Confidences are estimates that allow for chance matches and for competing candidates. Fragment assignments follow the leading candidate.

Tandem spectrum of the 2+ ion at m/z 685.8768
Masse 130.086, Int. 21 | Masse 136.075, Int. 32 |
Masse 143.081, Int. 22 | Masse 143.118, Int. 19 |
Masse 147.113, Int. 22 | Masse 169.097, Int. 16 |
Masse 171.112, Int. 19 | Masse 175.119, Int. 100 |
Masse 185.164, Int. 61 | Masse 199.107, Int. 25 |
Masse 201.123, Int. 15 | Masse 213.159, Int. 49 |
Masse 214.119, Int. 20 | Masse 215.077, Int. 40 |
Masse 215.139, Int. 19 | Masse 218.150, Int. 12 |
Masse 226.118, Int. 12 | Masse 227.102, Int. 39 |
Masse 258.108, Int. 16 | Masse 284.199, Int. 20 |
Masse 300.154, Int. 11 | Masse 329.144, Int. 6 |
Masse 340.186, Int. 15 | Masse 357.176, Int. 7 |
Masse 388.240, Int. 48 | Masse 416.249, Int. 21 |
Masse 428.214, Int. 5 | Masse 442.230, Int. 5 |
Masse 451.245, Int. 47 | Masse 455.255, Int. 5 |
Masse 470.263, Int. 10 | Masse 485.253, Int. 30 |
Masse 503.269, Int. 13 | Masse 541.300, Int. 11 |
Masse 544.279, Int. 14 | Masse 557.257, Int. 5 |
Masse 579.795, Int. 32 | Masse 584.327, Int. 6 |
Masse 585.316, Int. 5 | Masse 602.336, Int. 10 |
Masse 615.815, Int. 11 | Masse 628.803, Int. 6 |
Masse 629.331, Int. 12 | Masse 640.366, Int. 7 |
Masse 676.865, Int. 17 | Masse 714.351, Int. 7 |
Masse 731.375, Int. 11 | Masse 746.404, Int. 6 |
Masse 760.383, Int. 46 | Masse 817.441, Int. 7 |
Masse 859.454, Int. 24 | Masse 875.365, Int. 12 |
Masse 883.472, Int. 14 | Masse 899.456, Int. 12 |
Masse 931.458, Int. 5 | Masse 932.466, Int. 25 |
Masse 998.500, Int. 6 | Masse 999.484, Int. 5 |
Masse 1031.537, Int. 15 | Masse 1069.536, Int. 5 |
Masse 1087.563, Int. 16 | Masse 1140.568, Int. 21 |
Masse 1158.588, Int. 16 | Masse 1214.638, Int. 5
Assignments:
y1 175.119
y3 388.240
y4 503.269
y5 602.336
y6 731.375
y8 2+ 451.245
y10 1087.563
y10 2+ 544.279
y11 1158.588
y11 2+ 579.795
y12 2+ 629.331
b2 213.159
b3 284.199
b5 470.263
b6 541.300
b7 640.366
y4-H2O 485.253
y5-H2O 584.327
y5-NH3 585.316
y6-NH3 714.351
y8-H2O 883.472
y9-H2O 998.500
y9-NH3 999.484
y10-H2O 1069.536
y11-H2O 1140.568
a2 185.164
prec-H2O 2+ 676.865
int AA 143.081
int VA-CO 143.118
int VA 171.112
int AAD 258.108
int AVE 300.154
int AADA 329.144
int VAAD 357.176
Best candidate: LVAADAVEVDGRR
Confidence: firm, 99%
PTMs: none
Calculated mass: 1369.7314 Da
Matched intensity: 58%
Neutral mass: 1369.739 Da
Order not fixed by the main ion series: A4-D5, G11-R12

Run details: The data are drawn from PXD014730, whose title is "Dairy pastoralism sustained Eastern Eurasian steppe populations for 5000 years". The sample: organism: Homo sapiens (ancient); material: dental calculus; extract: demineralized, SP3 protein extraction. The digest was prepared with trypsin. The instrument in this experiment was Q Exactive.